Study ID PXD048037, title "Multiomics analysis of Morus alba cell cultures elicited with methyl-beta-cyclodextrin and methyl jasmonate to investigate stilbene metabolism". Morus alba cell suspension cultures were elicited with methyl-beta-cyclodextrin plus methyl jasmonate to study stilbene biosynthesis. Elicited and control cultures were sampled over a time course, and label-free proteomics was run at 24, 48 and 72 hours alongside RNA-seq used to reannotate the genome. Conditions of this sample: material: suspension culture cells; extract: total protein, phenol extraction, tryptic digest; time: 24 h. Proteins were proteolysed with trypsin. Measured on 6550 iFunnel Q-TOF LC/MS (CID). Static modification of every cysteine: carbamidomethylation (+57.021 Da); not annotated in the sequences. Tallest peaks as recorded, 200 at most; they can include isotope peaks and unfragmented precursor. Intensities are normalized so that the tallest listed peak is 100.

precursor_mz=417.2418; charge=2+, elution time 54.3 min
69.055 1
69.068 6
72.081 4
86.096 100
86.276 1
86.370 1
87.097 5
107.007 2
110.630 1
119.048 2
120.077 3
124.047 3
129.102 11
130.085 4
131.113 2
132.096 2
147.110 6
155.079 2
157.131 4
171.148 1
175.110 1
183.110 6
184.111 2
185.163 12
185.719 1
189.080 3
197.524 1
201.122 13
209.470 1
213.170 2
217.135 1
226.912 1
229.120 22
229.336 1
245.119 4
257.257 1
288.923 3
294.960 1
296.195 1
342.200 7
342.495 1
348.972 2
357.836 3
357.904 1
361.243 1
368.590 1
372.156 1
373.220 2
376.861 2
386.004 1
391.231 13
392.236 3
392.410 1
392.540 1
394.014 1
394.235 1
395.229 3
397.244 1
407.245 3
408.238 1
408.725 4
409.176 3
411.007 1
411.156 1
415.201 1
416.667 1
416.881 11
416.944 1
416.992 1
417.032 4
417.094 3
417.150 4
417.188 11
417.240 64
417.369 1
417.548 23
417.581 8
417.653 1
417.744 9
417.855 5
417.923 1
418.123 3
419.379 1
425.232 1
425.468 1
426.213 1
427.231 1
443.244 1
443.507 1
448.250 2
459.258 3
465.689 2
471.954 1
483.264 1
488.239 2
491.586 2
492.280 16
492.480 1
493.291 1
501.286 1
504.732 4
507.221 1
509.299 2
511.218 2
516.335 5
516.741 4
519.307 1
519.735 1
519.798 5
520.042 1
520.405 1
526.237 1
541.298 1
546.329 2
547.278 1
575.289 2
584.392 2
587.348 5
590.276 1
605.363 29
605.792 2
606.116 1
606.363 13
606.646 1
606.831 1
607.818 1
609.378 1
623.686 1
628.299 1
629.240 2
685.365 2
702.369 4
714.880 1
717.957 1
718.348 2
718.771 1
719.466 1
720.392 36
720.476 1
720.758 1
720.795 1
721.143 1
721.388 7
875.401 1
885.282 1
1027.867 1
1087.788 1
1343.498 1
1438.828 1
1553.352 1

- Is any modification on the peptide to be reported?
  No reportable modification.

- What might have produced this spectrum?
  IDLTPFK
Est. probability: 95%

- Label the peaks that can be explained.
  y1 147.110; y3 391.231; y4 492.280; y5 605.363; y6 720.392; b2 229.120; b3 342.200; b4 443.244; y1-H2O 129.102; y1-NH3 130.085; y3-H2O 373.220; y5-H2O 587.348; y6-H2O 702.369; b4-H2O 425.232; a2 201.122; p-H2O²⁺ 408.238; p-NH3²⁺ 408.725; p²⁺ 417.240; int LTPF 459.258; Imm-L/I 86.096; y3 iso1 392.236; y5 iso1 606.363

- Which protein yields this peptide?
  Plastid-lipid-associated protein (L484_014140, W9R965, Morus notabilis), residues 250 to 256.

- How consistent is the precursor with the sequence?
  The m/z calculates to 417.2420, so the error is -0.5 ppm.

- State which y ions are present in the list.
  y1, y3, y4, y5 and y6.